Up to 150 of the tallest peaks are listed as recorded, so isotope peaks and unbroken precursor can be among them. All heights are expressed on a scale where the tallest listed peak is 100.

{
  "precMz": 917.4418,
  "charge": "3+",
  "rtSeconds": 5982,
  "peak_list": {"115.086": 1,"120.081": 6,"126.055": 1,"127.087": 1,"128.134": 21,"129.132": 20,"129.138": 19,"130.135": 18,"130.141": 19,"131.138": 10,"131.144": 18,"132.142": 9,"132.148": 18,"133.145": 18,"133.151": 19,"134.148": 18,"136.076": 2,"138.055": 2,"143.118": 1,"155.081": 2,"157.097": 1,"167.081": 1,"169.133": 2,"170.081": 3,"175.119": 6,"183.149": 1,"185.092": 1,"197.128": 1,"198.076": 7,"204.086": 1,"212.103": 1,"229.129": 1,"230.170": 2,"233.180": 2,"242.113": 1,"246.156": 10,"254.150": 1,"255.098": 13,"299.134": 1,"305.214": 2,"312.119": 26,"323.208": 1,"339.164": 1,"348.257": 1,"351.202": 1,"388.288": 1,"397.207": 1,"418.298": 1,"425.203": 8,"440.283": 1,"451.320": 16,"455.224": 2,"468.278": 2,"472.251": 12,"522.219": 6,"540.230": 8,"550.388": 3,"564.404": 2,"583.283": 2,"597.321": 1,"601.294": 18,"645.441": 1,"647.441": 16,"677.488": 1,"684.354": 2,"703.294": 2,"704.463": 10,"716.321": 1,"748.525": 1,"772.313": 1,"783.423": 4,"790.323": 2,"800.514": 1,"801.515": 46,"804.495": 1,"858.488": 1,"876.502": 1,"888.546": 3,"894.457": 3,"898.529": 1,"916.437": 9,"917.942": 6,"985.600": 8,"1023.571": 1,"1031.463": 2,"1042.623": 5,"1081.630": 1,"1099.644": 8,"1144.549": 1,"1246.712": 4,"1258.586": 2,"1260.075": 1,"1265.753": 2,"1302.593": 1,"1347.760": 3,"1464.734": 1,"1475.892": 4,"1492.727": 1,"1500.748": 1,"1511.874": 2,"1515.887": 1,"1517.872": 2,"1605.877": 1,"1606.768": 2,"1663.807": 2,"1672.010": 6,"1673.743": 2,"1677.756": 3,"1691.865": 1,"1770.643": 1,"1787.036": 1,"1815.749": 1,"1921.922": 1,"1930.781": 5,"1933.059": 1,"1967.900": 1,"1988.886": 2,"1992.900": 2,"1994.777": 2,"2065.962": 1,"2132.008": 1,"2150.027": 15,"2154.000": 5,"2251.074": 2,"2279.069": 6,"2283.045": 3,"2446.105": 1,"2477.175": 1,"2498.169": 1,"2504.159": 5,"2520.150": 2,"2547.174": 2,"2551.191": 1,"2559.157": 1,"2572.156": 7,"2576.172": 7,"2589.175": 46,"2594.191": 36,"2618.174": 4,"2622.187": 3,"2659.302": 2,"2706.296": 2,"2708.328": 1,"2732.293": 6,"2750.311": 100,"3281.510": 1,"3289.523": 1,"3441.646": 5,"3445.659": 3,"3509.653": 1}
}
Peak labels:
prec 2750.311
reporter 128.134
reporter 129.132
reporter 129.138
reporter 133.151
reporter 130.141
reporter 131.144
reporter 130.135
reporter 134.148
y(5) 601.294
reporter 132.148
reporter 133.145
b(16) 2150.027
y(4) 472.251
y(2) 246.156
reporter 131.138
reporter 132.142
y(1) 175.119
b(17) 2279.069
y(19) 2154.000
b(4) 783.423
y(20) 2283.045
tag ion 305.214
imm(Y) 136.076
b(11) 1606.768
y(11) 1258.586
b(3) 684.354
a(17) 2251.074
y(4)-NH3 455.224
y(9) 1031.463
y(5)-H2O 583.283
b(1) 468.278
a(1) 440.283
b(2) 597.321
b(10) 1492.727
b(16)-H2O 2132.008
b(14) 1921.922
y(10) 1144.549
b(20)-NH3 2559.157
y(6) 716.321
y(17) 1967.900
y(2)-NH3 229.129
a(10) 1464.734
Peptide: (tmtpro)-YESVIATLC(cam)ENLDSLDEPEAR plus a sodium ion in place of a proton (+21.982 Da), site not determined
Posterior probability: 90%
Protein match: AP-1 complex subunit beta-1 (Ap1b1, P52303); Taxon: Rattus norvegicus

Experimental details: The biological source of the sample is Rattus norvegicus. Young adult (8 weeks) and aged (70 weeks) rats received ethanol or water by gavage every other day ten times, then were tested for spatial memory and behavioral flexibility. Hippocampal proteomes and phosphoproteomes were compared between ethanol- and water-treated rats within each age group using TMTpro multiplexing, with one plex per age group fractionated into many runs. Conditions of this sample: material: hippocampus; time: aged (70 weeks old at start); tmt mix: ethanol gavage and water gavage rats; fraction: 19. The sample was digested using trypsin. Spectrometer: Q Exactive HF.